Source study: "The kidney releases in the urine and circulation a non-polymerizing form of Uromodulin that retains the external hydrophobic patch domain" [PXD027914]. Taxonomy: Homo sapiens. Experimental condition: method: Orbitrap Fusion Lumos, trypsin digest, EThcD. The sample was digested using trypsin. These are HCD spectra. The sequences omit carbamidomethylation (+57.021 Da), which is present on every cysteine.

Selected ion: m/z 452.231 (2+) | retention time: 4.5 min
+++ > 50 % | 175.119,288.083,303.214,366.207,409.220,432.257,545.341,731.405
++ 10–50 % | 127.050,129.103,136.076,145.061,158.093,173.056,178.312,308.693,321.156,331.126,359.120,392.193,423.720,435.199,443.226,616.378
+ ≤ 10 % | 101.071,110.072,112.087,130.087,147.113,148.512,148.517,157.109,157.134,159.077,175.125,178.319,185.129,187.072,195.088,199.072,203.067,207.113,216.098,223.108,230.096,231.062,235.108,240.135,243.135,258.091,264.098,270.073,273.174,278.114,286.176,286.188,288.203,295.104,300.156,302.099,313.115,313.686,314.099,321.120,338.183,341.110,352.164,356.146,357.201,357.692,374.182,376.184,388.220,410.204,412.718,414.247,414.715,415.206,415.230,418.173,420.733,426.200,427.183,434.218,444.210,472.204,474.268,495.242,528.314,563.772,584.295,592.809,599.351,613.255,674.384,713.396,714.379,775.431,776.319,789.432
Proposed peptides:
  GDDALEKR 0.99
Calculated mass: 902.4458 Da
Intensity explained: 66%
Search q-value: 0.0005
Protein: Phosphoserine aminotransferase (PSAT1, Q9Y617)
Location: 312-319
Species: Homo sapiens
Order not fixed by the main ion series: none
Peaks accounted for: imm R-17 = 112.087 | a2 = 145.061 | y1-18 = 157.109 | internal AL-28 = 157.134 | y1-17 = 158.093 | internal DA-28 = 159.077 | b2 = 173.056 | y1 = 175.119 | internal AL = 185.129 | internal DA = 187.072 | internal DD-28 = 203.067 | internal DD = 231.062 | internal LE = 243.135 | b3-18 = 270.073 | y4^2+ = 273.174 | y2-17 = 286.188 | b3 = 288.083 | internal DAL = 300.156 | internal DDA = 302.099 | y2 = 303.214 | y5^2+ = 308.693 | a4 = 331.126 | b4-18 = 341.110 | y6-18^2+ = 357.201 | y6-17^2+ = 357.692 | b4 = 359.120 | y6^2+ = 366.207 | y3-18 = 414.247 | y7-18^2+ = 414.715 | y7-17^2+ = 415.206 | y3-17 = 415.230 | y7^2+ = 423.720 | y3 = 432.257 | parent-18^2+ = 443.226 | a5 = 444.210 | b5 = 472.204 | y4-17 = 528.314 | y4 = 545.341 | y5-17 = 599.351 | y5 = 616.378 | y6-18 = 713.396 | y6-17 = 714.379 | y6 = 731.405